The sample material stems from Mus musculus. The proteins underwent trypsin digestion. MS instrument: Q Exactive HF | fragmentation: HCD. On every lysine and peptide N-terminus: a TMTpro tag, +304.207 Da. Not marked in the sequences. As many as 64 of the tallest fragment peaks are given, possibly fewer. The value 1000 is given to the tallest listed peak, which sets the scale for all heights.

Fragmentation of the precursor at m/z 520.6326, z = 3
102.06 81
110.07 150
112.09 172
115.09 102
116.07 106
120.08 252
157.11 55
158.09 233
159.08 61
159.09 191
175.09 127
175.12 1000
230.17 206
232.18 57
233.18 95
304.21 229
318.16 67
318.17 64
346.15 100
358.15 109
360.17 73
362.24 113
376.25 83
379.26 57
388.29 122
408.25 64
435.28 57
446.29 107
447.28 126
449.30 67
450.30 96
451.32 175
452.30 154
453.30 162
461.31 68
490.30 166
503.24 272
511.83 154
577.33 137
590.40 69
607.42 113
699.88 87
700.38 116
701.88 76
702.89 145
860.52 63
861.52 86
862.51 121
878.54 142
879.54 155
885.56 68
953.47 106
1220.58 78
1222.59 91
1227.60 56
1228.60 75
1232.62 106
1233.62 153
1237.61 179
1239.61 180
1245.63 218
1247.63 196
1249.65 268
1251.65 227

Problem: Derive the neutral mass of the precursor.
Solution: Using (m/z − 1.00728) × 3, the mass is 1558.876 Da.

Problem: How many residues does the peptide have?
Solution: Residues: 8.

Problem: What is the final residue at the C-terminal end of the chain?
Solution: Arginine (R).

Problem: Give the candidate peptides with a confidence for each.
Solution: {"GQSFNDKR": 0.95}

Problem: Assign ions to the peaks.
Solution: 112.09: imm R-NH3 | 120.08: imm F | 157.11: y1-H2O | 158.09: y1-NH3 | 175.12: y1 | 304.21: y2++ | 362.24: b1 | 490.30: b2 | 577.33: b3 | 590.40: y2-NH3 | 607.42: y2 | 953.47: b6

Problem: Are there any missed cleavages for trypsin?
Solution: 1 (after K7).